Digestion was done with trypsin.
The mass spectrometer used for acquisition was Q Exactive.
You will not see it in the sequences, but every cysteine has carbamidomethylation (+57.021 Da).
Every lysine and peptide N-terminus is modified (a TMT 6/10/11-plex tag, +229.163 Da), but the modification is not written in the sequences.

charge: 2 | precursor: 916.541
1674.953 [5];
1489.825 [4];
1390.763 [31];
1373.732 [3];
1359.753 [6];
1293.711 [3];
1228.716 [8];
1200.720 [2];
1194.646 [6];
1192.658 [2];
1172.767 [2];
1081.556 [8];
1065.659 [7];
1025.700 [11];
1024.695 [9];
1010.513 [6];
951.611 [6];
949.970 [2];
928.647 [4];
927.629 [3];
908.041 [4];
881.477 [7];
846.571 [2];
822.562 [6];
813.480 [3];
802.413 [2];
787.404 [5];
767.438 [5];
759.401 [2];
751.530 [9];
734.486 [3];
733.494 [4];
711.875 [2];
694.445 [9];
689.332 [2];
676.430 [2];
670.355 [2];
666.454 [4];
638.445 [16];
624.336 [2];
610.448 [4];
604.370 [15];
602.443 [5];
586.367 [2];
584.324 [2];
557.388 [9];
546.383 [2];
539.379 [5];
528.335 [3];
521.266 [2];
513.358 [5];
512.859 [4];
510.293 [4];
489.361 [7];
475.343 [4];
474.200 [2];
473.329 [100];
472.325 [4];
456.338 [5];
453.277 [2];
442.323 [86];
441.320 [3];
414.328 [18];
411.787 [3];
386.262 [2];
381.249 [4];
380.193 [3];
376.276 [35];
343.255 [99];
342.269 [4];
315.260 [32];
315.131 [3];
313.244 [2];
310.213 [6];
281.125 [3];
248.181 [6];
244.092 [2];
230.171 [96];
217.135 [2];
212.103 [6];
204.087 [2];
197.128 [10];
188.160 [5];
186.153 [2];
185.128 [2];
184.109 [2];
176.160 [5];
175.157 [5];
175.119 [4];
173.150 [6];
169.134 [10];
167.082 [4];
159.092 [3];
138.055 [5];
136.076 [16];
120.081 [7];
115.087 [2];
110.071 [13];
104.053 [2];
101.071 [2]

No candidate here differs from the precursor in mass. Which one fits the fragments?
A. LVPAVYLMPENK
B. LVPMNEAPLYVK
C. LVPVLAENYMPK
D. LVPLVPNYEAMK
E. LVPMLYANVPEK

(C)
Looking at matched b and y ions, we get 7 for A, 8 for B, 21 for C, 9 for D and 7 for E.

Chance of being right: 0.99
Fragment ions: 473.33 y2, 343.26 b1, 230.17 whole tag, 442.32 b2, 376.28 y1, 315.26 a1, 1390.76 y10, 414.33 a2, 638.45 b4, 136.08 Imm-Y, 604.37 y3, 169.13 int(VP-CO), 197.13 int(VP), 751.53 b5, 1228.72 b9, 1081.56 y7, 1065.66 b8, 881.48 y5, 1359.75 b10, 822.56 b6, 1010.51 y6, 951.61 b7, 310.21 int(PVL), 1194.65 y8, 539.38 b3, 767.44 y4, 381.25 int(PVLA), 610.45 a4, 1489.83 y11, 510.29 int(PVLAE), 315.13 int(AEN), 1373.73 y10-NH3, 1293.71 y9, 624.34 int(PVLAEN), 1200.72 a9, 244.09 int(EN), 104.05 Imm-M, 185.13 int(LA)